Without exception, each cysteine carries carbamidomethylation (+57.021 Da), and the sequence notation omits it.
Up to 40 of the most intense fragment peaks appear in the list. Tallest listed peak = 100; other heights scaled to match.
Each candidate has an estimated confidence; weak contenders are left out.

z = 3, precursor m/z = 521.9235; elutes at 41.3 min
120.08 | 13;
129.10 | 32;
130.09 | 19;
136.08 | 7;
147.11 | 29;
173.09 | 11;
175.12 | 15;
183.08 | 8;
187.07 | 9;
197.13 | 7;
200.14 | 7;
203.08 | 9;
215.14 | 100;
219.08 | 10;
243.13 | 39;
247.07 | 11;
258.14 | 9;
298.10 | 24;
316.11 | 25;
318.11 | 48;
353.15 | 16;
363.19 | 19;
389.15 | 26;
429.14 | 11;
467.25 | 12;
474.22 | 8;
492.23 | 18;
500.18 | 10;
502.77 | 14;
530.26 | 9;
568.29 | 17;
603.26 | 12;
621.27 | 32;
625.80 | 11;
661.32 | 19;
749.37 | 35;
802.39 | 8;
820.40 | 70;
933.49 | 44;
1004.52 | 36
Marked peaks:
147.11 → y1 +K
363.19 → y3 +SE
492.23 → y4 +E
621.27 → y5 +E
749.37 → y6 +K
820.40 → y7 +A
933.49 → y8 +L
467.25 → y8²⁺
1004.52 → y9 +A
502.77 → y9²⁺
568.29 → y10²⁺ +M
625.80 → y11²⁺ +D
661.32 → y12²⁺ +A
243.13 → b2 +LE
129.10 → y1-H2O
130.09 → y1-NH3
258.14 → y2-H2O
173.09 → y3-H2O²⁺
474.22 → y4-H2O
603.26 → y5-H2O
802.39 → y7-H2O
215.14 → a2
187.07 → internal-AD
200.14 → internal-AK
203.08 → internal-MA
219.08 → internal-DM-CO
247.07 → internal-DM
298.10 → internal-EAD-H2O
316.11 → internal-EAD
318.11 → internal-ADM
389.15 → internal-ADMA
Sequence: LEADMALAKEESEK
Chance of being right: 0.99
Calculated monoisotopic mass: 1562.7498 Da
Matched intensity: 89%
Bond coverage: 11 of 13
Measured neutral mass: 1562.749 Da
Order taken from the database: L1-E2, S12-E13

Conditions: The sample under study is from Homo sapiens. Experimental condition: clinical group: histologically normal; time: adult; material: testis; extract: basic reversed-phase peptide fractionation; method: basic reversed-phase fractionation, LTQ Orbitrap Elite; fraction: 18. Proteolysis: trypsin. The fragmentation method was HCD.